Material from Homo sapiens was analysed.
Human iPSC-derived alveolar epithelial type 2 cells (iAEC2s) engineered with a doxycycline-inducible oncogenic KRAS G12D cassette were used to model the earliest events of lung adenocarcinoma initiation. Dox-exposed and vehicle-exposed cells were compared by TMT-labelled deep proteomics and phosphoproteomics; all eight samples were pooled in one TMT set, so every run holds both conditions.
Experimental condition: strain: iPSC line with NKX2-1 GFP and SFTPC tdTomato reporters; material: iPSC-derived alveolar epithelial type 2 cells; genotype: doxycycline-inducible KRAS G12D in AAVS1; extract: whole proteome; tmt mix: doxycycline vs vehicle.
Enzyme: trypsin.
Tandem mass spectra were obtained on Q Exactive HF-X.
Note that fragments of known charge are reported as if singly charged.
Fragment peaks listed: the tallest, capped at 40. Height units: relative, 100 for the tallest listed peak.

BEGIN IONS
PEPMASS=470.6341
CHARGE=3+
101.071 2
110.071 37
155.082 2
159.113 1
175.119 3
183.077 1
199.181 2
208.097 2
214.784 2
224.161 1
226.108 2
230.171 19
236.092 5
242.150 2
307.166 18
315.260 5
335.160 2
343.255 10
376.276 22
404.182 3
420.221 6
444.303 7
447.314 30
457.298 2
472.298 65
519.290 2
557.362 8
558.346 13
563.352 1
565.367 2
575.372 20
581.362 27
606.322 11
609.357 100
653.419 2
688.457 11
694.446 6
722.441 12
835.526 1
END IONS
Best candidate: (+229.16)-LEHLLQAK(+229.16) (high)
Modifications: a TMT 6/10/11-plex tag on the N-terminus and a TMT 6/10/11-plex tag on K8; Calculated monoisotopic mass: 1408.8808 Da; Precursor mass error: -0.2 ppm; Share of listed intensity explained: 85%; Bond coverage: 7 of 7; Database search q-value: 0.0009; Protein match: Centrosomal protein of 131 kDa (CEP131, Q9UPN4); Protein positions: 293-300; Taxon: Homo sapiens; Residues the ladder does not order: none
Peak assignments:
Imm-Q	101.071
Imm-H	110.071
y2^2	224.161
cleaved tag	230.171
internal LQ	242.150
a1	315.260
b1	343.255
y1	376.276
a2	444.303
y2	447.314
b2	472.298
y3-H2O	557.362
y3-NH3	558.346
y3	575.372
a3	581.362
b3	609.357
y4	688.457
a4	694.446
b4	722.441
b5	835.526